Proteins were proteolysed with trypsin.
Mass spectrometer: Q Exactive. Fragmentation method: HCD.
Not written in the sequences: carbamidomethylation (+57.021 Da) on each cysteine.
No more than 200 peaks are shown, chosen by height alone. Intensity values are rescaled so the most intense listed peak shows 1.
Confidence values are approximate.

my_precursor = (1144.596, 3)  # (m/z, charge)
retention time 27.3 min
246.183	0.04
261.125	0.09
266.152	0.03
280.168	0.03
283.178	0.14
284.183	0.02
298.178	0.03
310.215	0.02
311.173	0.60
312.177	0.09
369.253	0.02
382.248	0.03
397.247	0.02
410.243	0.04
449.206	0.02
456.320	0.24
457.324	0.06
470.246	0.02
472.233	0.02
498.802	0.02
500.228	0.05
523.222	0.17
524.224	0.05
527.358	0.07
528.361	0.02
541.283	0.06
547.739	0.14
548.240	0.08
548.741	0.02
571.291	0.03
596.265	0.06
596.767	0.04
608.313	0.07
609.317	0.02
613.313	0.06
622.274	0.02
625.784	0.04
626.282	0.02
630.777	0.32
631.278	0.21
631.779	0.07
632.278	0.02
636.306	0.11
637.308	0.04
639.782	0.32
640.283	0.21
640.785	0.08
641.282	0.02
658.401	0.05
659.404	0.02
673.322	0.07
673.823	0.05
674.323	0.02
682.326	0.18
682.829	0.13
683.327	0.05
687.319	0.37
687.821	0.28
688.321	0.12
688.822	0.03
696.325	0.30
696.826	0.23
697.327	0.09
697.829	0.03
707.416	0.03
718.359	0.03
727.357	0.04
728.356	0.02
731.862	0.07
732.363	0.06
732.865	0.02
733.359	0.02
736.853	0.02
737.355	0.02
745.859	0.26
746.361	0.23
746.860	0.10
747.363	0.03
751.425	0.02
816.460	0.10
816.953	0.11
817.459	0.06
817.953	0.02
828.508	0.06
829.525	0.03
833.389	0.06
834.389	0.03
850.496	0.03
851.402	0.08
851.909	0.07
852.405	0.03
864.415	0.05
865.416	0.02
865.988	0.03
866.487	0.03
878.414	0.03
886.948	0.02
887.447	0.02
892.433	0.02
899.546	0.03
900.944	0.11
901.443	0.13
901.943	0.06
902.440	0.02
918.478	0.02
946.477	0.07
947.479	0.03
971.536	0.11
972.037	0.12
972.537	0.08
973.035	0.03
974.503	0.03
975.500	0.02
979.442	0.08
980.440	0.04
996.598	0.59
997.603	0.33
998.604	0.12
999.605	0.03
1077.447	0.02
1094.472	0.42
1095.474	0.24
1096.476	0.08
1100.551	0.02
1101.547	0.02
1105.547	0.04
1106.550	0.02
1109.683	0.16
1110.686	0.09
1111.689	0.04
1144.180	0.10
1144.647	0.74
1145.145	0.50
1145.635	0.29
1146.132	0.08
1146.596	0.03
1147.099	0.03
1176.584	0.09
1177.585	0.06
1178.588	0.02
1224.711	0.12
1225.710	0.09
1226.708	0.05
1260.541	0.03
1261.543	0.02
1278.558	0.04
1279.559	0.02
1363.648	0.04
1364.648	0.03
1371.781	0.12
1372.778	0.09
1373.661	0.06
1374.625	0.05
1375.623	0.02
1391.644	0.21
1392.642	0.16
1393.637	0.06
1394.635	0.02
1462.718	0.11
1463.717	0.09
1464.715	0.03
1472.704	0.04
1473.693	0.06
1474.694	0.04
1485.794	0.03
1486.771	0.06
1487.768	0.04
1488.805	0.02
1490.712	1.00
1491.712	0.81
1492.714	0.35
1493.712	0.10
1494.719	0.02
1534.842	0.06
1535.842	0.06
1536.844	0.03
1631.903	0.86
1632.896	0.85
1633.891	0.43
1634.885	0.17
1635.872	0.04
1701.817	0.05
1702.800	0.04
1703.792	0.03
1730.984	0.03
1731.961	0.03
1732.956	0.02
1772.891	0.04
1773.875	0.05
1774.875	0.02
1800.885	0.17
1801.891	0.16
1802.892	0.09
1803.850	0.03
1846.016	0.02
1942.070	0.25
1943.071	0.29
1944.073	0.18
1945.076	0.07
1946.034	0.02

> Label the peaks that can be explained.
b(14) (1490.712); y(15) (1631.903); y(15)+i (1632.896); b(14)+i (1491.712); int. VPN (311.173); y(10) (996.598); y(15)+2i (1633.891); b(10) (1094.472); b(13)-H2O²⁺ (687.319); b(14)+2i (1492.714); y(10)+i (997.603); b(12)-H2O²⁺ (630.777); b(12)²⁺ (639.782); b(13)²⁺ (696.325); y(18)+i (1943.071); b(13)-H2O²⁺+i (687.821); b(14)²⁺ (745.859); y(18) (1942.070); b(10)+i (1095.474); y(4) (456.320); b(13)²⁺+i (696.826); b(14)²⁺+i (746.361); b(12)-H2O²⁺+i (631.278); b(12)²⁺+i (640.283); b(13) (1391.644); y(18)+2i (1944.073); b(17) (1800.885); y(15)+3i (1634.885); int. PYFD (523.222); b(17)+i (1801.891); b(13)+i (1392.642); y(11) (1109.683); b(10)²⁺ (547.739); b(17)²⁺+i (901.443); y(12) (1224.711); y(10)+2i (998.604); y(18)²⁺+i (972.037); b(13)-H2O²⁺+2i (688.321); y(13) (1371.781); b(17)²⁺ (900.944); int. PYFDL (636.306); a(14) (1462.718); y(18)²⁺ (971.536); b(14)+3i (1493.712); y(15)²⁺ (816.460); b(14)²⁺+2i (746.860); y(11)+i (1110.686); y(13)+i (1372.778); int. VPN+i (312.177); b(17)+2i (1802.892); int. PY (261.125); b(13)²⁺+2i (697.327); y(12)+i (1225.710); a(14)+i (1463.717); b(9) (979.442); b(10)+2i (1096.476); y(18)²⁺+2i (972.537); b(12)²⁺+2i (640.785); b(10)²⁺+i (548.240); b(16)²⁺ (851.402); b(12)-H2O²⁺+2i (631.779); y(18)+3i (1945.076); b(16)²⁺+i (851.909); y(5) (527.358); y(14) (1534.842); b(13)+2i (1393.637); y(8) (828.508); b(17)²⁺+2i (901.943); y(14)+i (1535.842); b(14)-NH3 (1473.693); b(11)²⁺ (596.265); int. PAGLMA (541.283); b(6) (613.313); y(4)+i (457.324); b(5) (500.228); y(6) (658.401); b(16) (1701.817); int. PYFD+i (524.224); b(13)-NH3 (1374.625); y(12)+2i (1226.708); b(8) (864.415); b(7) (727.357); a(17) (1772.891); b(9)+i (980.440); int. VPNV (410.243); y(2) (246.183); int. PYFDL+i (637.308); y(11)+2i (1111.689); a(13) (1363.648); b(12) (1278.558); b(14)-NH3+i (1474.694); b(14)-H2O (1472.704); b(11)²⁺+i (596.767); a(14)+2i (1464.715); y(16)²⁺+i (866.487); b(16)²⁺+2i (852.405); int. PSL (298.178); int. PSL-H2O (280.168); b(12)-H2O (1260.541); a(13)+i (1364.648); int. PNVPYF (718.359); y(14)+2i (1536.844); b(13)-H2O²⁺+3i (688.822); y(16)²⁺ (865.988); y(18)²⁺+3i (973.035); y(10)+3i (999.605); b(13)²⁺+3i (697.829); y(9) (899.546); b(14)²⁺+3i (747.363); int. PNVPY (571.291); b(10)-NH3 (1077.447); b(12)+i (1279.559); b(12)-H2O+i (1261.543); int. PSLV (397.247); y(6)+i (659.404); b(17)²⁺+3i (902.440); b(8)+i (865.416); int. LVP (310.215); b(14)-H2O²⁺+i (737.355); b(17)-NH3²⁺ (892.433); a(5) (472.233); b(10)²⁺+2i (548.741); y(5)+i (528.361); b(12)-H2O²⁺+3i (632.278); b(7)+i (728.356); int. PAGLM (470.246); b(13)-NH3+i (1375.623); b(13)+3i (1394.635); b(14)-H2O²⁺ (736.853); y(10)²⁺ (498.802); int. PYFDLP (733.359); b(12)²⁺+3i (641.282)

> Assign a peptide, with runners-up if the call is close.
(pyro)-QGPPHINHDDPSLVPNVPYFDLPAGLMAPLVK (0.99)

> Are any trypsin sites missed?
Zero.